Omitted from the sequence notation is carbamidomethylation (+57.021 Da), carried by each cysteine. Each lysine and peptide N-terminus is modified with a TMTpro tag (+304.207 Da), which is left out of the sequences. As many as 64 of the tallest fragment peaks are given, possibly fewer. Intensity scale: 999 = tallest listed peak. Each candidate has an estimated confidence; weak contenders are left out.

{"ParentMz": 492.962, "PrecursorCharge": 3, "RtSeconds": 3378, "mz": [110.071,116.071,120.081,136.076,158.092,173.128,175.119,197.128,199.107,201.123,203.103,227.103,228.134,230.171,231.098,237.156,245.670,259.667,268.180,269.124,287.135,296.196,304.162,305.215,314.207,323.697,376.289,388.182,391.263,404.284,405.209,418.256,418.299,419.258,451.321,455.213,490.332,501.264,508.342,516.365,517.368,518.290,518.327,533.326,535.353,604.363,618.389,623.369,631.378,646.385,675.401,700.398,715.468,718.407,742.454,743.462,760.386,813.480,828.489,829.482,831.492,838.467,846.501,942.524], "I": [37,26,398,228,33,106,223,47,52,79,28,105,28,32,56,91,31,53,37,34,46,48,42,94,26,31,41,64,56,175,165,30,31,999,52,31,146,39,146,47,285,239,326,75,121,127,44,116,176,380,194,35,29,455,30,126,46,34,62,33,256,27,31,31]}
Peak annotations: 175.12 y1 | 304.16 y2 | 405.21 y3 | 518.29 y4 | 631.38 y5 | 718.41 y6 | 831.49 y7 | 419.26 b1 | 518.33 b2 | 646.39 b3 | 846.50 b5 | 158.09 y1-NH3 | 287.14 y2-NH3 | 388.18 y3-NH3 | 501.26 y4-NH3 | 700.40 y6-H2O | 813.48 y7-H2O | 942.52 y8-NH3 | 828.49 b5-H2O | 829.48 b5-NH3 | 391.26 a1 | 490.33 a2 | 618.39 a3 | 173.13 int LS-CO | 201.12 int LS | 203.10 int TE-CO | 228.13 int VQ | 231.10 int TE | 296.20 int LSL-H2O | 314.21 int LSL | 305.22 cleaved tag
Assignment: NVQLSLLTER
Assignment confidence: 0.99
PTMs: only the fixed ones | Explained intensity: 60% | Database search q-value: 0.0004 | Source protein: Double-strand break repair protein MRE11 (MRE11, P49959) | Organism: Homo sapiens | Neutral mass: 1475.864 Da | Order not shown by the fragments: none

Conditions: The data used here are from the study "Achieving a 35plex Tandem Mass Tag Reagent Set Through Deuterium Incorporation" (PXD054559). The sample was taken from Homo sapiens. Recorded for this sample: material: cells. Proteins were cut into peptides with trypsin. Fragmentation type: HCD.